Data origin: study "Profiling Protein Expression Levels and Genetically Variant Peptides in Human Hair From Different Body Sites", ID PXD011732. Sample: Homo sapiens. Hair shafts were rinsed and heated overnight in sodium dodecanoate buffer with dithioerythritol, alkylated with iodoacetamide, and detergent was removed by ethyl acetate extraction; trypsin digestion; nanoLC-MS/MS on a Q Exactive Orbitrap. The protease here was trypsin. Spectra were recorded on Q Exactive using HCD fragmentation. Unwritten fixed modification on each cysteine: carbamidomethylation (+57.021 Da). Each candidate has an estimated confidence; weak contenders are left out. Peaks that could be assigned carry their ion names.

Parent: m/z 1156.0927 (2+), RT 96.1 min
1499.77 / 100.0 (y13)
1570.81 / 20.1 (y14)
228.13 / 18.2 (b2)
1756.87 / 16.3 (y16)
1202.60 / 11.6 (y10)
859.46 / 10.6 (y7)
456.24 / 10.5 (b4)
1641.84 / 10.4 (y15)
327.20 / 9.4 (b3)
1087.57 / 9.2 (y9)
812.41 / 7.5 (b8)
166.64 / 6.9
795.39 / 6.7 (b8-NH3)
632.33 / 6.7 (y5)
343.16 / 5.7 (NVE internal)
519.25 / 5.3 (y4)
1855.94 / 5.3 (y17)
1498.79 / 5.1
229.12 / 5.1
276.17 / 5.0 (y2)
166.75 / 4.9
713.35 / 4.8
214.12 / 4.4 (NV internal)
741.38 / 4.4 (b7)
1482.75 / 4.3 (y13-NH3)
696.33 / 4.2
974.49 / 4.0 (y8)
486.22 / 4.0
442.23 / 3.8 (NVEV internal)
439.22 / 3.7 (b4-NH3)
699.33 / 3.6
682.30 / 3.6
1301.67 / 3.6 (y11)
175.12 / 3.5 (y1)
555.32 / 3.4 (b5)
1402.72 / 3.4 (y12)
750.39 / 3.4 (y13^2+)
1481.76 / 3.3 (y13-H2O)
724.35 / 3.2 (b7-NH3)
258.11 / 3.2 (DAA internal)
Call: LNVEVDAAPTVDLN[+0.9840]QVLNETR
How sure: 0.98
Modified residues: deamidation on N14 | Molecular formula: C98H163N27O37 | Precursor error: +0.2 ppm | Explained intensity: 88% | Cleavages seen: 17 of 20 | Order not shown by the fragments: L1-N2, Q15-V16, N18-E19